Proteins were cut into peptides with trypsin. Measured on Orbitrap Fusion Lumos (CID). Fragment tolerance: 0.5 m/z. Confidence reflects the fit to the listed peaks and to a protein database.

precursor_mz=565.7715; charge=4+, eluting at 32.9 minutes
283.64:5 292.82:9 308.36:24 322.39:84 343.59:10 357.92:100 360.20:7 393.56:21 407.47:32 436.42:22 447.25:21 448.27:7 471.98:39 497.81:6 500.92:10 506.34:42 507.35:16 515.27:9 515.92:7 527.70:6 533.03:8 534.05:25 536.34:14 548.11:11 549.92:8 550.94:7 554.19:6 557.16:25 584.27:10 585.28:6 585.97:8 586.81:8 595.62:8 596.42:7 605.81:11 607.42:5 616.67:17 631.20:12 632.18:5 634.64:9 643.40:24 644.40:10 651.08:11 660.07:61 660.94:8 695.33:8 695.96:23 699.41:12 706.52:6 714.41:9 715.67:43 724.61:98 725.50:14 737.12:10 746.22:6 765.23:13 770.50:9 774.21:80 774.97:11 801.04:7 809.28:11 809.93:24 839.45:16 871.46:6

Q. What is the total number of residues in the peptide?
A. The peptide is 18 residues long.

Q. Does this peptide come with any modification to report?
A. Yes, the following: a TMT 6/10/11-plex tag on the N-terminus and carbamidomethylation on C8.

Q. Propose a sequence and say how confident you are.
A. [TMT6plex]-IYHAVESC[Carbamidomethyl]AETADHSGQR (prob. 0.99)

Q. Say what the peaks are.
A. 357.92 b(4) 2+ or y(10) 3+ | 724.61 y(13) 2+ | 322.39 b(3) 2+ | 774.21 y(14) 2+ | 660.07 y(12) 2+ | 506.34 b(2) | 471.98 b(6) 2+ | 407.47 b(5) 2+ | 643.40 b(3) | 436.42 y(8) 2+ | 447.25 y(4) | 616.67 y(11) 2+ | 507.35 b(2) iso1 | 536.34 y(10) 2+ | 699.41 y(6) | 631.20 b(9) 2+ | 809.28 y(15) 2+ | 644.40 b(3) iso1 | 500.92 y(9) 2+ | 737.12 b(11)-H2O 2+ | 584.27 y(5) | 770.50 y(7) | 714.41 b(4) | 515.27 b(7) 2+ | 292.82 y(5) 2+ | 695.33 b(10) 2+ | 360.20 y(3) | 448.27 y(4) iso1 | 871.46 y(8) | 746.22 b(11) 2+ | 607.42 y(11)-H2O 2+

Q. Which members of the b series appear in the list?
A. b2, b3, b4, b5, b6, b7, b9, b10 and b11.